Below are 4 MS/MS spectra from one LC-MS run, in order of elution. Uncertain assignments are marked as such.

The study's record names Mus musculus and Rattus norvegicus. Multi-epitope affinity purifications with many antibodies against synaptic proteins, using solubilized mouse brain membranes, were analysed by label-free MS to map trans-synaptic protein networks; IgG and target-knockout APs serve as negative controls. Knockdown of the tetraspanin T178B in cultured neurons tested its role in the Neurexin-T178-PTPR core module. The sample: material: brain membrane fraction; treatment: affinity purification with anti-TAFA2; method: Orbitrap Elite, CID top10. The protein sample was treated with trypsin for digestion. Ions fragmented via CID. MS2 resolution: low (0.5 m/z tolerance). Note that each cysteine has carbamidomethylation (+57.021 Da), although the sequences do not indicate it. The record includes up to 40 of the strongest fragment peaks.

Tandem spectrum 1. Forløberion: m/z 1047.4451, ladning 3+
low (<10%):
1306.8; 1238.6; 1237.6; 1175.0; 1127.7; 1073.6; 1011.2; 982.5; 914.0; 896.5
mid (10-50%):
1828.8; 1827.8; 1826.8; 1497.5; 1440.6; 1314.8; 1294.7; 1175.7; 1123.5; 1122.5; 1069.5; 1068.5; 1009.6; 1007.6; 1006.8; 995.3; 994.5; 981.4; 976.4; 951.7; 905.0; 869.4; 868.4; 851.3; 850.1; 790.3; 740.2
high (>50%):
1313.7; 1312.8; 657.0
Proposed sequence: CKLEEMGFQDSDGDSQ(deam)PFSLQETYEAK, about even, 40% / CKLEEMGFQDSDGDSQPFSLQ(deam)ETYEAK, less likely, 35% / CKLEEMGFQDSDGDSQPFSLQETYEAK isolated at M+1, less likely, 5% / another sequence or form, less likely, 20%
Peak assignments under the best match:
mz,ion
1312.8,y11
657.0,y11^2
1313.7,y11 iso1
1068.5,y9
868.4,y7
1069.5,y9 iso1
981.4,y8
740.2,y6 or b13-H2O^2
1440.6,b12
1009.6,y18^2
869.4,y7 iso1
1497.5,b13 or b26^2
1294.7,y11-H2O
1175.7,y21^2
951.7,y17^2
1073.6,y19^2
982.5,y8 iso1
1306.8,b23-H2O^2

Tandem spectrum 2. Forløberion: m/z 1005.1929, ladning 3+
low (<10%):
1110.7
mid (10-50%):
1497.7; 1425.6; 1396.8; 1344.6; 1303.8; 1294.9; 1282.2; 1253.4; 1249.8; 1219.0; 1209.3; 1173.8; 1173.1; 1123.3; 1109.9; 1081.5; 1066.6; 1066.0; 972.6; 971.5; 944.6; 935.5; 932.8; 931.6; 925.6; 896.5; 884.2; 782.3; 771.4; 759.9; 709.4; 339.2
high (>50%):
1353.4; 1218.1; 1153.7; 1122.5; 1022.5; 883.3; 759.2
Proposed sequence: no peptide assigned

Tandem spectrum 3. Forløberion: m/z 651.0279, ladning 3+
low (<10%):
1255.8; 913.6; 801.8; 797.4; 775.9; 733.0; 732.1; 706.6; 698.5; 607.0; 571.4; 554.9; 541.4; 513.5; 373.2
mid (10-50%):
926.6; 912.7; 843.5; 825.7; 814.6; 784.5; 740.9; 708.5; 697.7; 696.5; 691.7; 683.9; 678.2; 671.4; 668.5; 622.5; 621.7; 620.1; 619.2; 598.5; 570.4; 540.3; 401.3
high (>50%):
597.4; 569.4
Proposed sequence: LQQAVMLGALTEVPVPT(fo)R, more likely than not, 70% / LQQAVMLGALT(fo)EVPVPTR, less likely, 15% / another sequence or form, less likely, 15%
The doubt is over which residue is modified.
Peak assignments under the best match:
mz,ion
597.4,y5
678.2,b13^2
540.3,b5
784.5,b7
598.5,y5 iso1
912.7,b9
696.5,y6
671.4,b6
926.6,y8
401.3,y3
541.4,b5 iso1
554.9,b11-H2O^2
1255.8,b12
913.6,b9 iso1
513.5,b10^2
706.6,y13^2

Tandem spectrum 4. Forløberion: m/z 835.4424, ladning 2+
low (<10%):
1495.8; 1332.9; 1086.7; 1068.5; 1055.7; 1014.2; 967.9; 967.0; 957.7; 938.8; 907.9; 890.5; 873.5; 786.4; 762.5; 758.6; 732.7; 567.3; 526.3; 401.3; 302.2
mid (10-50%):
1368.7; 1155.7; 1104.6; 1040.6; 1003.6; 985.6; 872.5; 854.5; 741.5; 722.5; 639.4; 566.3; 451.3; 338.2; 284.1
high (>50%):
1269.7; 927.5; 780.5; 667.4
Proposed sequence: STLVNS(fo)LFLTDLYR, highly likely, 90%
Theoretical neutral mass: 1668.8723 Da | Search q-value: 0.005
Peak assignments:
mz,ion
1269.7,y10
780.5,y6
927.5,y7
667.4,y5
566.3,y4
1155.7,y9
1040.6,y8
1368.7,y11
451.3,y3
1003.6,b9
1104.6,b10
872.5,b8-H2O
985.6,b9-H2O
284.1,b3-H2O
338.2,y2
741.5,y12^2
1332.9,b12
401.3,b4
1086.7,b10-H2O
1495.8,b13
890.5,b8
567.3,y4 iso1
762.5,y6-H2O
302.2,b3